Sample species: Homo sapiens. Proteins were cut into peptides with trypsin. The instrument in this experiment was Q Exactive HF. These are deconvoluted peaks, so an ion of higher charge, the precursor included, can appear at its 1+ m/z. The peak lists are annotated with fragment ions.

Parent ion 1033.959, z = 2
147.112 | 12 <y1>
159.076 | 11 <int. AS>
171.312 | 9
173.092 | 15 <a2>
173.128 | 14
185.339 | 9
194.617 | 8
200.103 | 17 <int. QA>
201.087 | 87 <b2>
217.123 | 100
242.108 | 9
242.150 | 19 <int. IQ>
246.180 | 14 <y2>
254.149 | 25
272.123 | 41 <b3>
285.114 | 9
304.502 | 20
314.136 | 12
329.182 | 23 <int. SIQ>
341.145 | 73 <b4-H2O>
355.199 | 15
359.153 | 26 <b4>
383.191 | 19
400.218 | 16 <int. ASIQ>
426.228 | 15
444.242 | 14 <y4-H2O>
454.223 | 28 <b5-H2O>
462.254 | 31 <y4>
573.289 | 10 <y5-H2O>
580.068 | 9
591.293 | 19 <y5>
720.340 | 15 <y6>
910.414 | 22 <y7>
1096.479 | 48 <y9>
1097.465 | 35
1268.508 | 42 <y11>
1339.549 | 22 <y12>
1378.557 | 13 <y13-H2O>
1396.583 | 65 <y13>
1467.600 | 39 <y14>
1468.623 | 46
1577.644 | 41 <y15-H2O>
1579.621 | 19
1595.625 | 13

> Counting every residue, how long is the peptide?
It contains 20 residues.

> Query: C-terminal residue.
K, lysine.

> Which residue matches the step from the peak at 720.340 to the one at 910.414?
Measured gap 190.074 versus residue mass 190.074: a match to tryptophan (W) with oxidation to kynurenine.

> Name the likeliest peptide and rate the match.
AEASIQAGAGDGEW(kyn)EESEVK (90%)

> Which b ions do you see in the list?
b2, b3 and b4.

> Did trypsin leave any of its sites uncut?
None present.

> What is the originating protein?
Neuroblast differentiation-associated protein AHNAK (AHNAK, Q09666), residues 5687 to 5706.